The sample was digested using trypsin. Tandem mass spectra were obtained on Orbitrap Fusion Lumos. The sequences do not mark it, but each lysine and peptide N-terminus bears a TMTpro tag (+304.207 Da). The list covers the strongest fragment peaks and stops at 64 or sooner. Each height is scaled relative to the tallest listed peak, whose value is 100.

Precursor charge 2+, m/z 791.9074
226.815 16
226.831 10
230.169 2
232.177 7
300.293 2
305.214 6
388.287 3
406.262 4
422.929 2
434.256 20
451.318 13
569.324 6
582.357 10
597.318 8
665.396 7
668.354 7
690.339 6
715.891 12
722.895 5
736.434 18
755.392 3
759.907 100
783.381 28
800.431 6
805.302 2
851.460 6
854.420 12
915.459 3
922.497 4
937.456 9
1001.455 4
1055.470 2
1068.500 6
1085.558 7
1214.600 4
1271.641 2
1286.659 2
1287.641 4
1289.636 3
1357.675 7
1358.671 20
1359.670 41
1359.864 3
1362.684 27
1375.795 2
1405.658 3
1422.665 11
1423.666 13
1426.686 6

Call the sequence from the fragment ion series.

With a charge of 2+, the precursor at m/z 791.9074 amounts to 1581.800 Da as a neutral molecule.

The y series is read from the C-terminus and starts from water plus a proton (19.018):
y1 451.318: +432.300 = K(+304.21)
y2 582.357: +131.039 = M
y4 800.431: +218.074 = a gap that may be A + M(+15.99), or M + S (this step gives no order)
y5 915.459: +115.028 = D
Subtract the last y ion from the whole peptide (MH+): 667.35 = a gap of unknown composition

b ladder, read from the N-terminal end, beginning with a proton (1.007):
b1 434.256: +433.249 = E with the terminal +304.21
b2 597.318: +163.062 = Y
b3 668.354: +71.036 = A
b4 783.381: +115.027 = D
b5 854.420: +71.039 = A
b6 1001.455: +147.035 = M(+15.99)
Mass difference, last b ion to MH+ minus H2O: 563.34 = a gap that may be K(+304.21) + M (this step gives no order)

The peptide EYADAM[Oxidation]MK is the match, with a theoretical mass of 1581.803 Da.

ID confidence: very high, 99%
Annotation: whole tag 305.214 | a1 406.262 | b1 434.256 | y1 451.318 | a2 569.324 | y2 582.357 | b2 597.318 | y3-CH4SO 665.396 | b3 668.354 | y4-CH4SO 736.434 | a4 755.392 | precursor-CH4SO 2+ 759.907 | b4 783.381 | y4 800.431 | y5-CH4SO 851.460 | b5 854.420 | y5 915.459 | y6-CH4SO 922.497 | b6-CH4SO 937.456 | b6 1001.455 | b7-CH4SO 1068.500 | y7-CH4SO 1085.558